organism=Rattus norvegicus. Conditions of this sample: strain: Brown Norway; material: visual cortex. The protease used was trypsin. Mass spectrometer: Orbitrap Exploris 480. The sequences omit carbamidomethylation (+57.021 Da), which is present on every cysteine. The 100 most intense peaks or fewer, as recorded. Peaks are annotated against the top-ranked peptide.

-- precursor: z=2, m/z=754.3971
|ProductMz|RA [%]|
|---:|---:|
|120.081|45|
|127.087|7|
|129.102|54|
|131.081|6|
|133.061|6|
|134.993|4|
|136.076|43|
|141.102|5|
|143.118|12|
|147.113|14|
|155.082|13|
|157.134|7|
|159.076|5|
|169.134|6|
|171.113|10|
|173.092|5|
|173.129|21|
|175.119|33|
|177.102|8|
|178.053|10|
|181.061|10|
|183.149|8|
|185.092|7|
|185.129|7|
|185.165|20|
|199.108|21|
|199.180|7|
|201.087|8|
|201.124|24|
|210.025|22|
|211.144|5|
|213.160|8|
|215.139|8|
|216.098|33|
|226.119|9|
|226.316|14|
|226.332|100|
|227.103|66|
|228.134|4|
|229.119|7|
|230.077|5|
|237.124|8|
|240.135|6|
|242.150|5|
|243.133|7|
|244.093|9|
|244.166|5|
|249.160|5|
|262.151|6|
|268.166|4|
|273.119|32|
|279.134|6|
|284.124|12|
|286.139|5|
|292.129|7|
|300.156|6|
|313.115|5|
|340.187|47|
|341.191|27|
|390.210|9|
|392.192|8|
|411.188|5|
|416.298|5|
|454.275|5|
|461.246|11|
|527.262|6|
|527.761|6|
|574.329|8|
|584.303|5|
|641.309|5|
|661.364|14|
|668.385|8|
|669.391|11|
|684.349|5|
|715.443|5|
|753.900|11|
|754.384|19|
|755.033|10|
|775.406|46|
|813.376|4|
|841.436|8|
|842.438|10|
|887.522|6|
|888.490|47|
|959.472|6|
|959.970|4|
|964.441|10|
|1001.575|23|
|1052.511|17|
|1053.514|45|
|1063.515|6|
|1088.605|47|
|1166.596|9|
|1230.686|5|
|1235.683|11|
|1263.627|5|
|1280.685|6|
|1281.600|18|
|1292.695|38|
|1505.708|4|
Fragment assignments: 175.119 (y1) | 262.151 (y2) | 390.210 (y4) | 461.246 (y5) | 574.329 (y6) | 661.364 (y7) | 775.406 (y8) | 888.490 (y9) | 1001.575 (y10) | 1088.605 (y11) | 1235.683 (y12) | 1292.695 (y13) | 216.098 (b2) | 273.119 (b3) | 242.150 (int LAG) | 292.129 (int GFS) | 120.081 (F immonium)
Peptide candidates: {"SQGFSLLNSLAGASR": 0.99}
Modified residues: none
Molecular formula: C64H106N20O22
Calculated mass: 1506.7791 Da
Mass error: +0.4 ppm
Explained intensity: 29%
Bond coverage: 12 of 14
Source protein: Alpha- and gamma-adaptin-binding protein p34 (Aagab, Q9R0Z7)
Measured neutral mass: 1506.780 Da
Residues whose order the peaks leave open: S1-Q2, G12-A13